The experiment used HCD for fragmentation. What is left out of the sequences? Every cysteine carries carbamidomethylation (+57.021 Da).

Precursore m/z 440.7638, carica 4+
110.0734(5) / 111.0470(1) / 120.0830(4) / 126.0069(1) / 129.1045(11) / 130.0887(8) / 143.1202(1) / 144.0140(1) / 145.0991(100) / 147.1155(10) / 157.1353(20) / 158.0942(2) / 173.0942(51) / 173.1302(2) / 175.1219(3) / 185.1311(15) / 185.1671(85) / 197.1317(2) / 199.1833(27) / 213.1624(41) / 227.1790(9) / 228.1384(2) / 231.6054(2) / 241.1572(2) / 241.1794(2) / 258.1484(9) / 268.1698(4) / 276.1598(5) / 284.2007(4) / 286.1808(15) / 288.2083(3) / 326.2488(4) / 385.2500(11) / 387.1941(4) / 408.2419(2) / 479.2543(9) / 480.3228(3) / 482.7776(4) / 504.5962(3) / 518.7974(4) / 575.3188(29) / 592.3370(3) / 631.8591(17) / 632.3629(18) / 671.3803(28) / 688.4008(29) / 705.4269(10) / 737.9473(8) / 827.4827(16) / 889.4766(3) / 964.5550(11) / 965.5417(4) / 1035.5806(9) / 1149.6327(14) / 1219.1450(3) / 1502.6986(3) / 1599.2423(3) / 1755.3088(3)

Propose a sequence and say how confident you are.
1) TALVLINAHRPGLQEK (99%)

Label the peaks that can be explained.
H immonium = 110.07; y1-H2O = 129.10; y1-NH3 = 130.09; a2 = 145.10; y1 = 147.12; internal AL-CO = 157.14; b2 = 173.09; internal AL = 185.13; internal LV-CO = 185.17; internal LI-CO = 199.18; internal LV = 213.16; internal LI = 227.18; internal IN = 228.14; y2-H2O = 258.15; b3-H2O = 268.17; y2 = 276.16; internal ALV = 284.20; b3 = 286.18; internal LVL = 326.25; b4 = 385.25; y3-NH3 = 387.19; internal NAHR = 479.25; b5-H2O = 480.32; y8²⁺ = 482.78; y10²⁺ = 575.32; y11²⁺ = 631.86; y11²⁺ isotope = 632.36; y6 = 671.38; y12²⁺ = 688.40; y13²⁺ = 737.95; y7 = 827.48; y8 = 964.56; y9 = 1035.58; y10 = 1149.63

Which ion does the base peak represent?
m/z 145.0991 = a2; the first 2 residues (TA), charge 1+, minus CO.

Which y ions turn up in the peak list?
y1, y2, y6, y7, y8, y9, y10, y11, y12 and y13.

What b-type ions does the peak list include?
b2, b3 and b4.

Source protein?
Nuclear receptor ROR-gamma (RORC, P51449), residues 421 to 436.